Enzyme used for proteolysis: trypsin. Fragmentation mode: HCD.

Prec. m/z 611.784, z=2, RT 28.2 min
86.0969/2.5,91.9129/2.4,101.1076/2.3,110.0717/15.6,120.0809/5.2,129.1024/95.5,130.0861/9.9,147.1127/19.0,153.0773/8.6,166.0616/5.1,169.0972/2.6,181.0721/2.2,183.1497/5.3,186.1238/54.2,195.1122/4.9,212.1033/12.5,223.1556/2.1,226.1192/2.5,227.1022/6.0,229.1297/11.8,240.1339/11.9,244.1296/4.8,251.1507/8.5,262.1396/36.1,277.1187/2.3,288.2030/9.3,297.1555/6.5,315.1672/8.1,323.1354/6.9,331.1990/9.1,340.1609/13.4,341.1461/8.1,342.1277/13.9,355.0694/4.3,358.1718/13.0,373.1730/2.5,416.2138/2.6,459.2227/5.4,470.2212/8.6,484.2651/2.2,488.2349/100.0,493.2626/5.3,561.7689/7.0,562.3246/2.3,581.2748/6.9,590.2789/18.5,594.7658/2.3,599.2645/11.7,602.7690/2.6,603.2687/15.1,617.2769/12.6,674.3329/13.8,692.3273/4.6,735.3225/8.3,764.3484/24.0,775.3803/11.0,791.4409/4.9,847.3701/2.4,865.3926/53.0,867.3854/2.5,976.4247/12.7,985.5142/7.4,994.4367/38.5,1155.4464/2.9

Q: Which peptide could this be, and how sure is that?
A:
1. (carb)-GKETFEPEDK (0.99)

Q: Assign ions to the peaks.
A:
101.1076 Imm-K
120.0809 Imm-F
129.1024 y1-18
130.0861 y1-17
147.1127 y1
212.1033 b2-17
227.1022 internal EP
229.1297 b2
244.1296 y2-18
262.1396 y2
277.1187 internal FE
340.1609 b3-18
341.1461 b3-17
342.1277 internal PED
358.1718 b3
373.1730 y3-18
459.2227 b4
470.2212 y4-18
488.2349 y4
561.7689 y9^2
599.2645 y5-18
603.2687 parent-17^2
617.2769 y5
764.3484 y6
865.3926 y7
976.4247 y8-18
994.4367 y8

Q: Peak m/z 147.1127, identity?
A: m/z 147.1127 corresponds to y1, i.e. the last residue (K), charge 1+.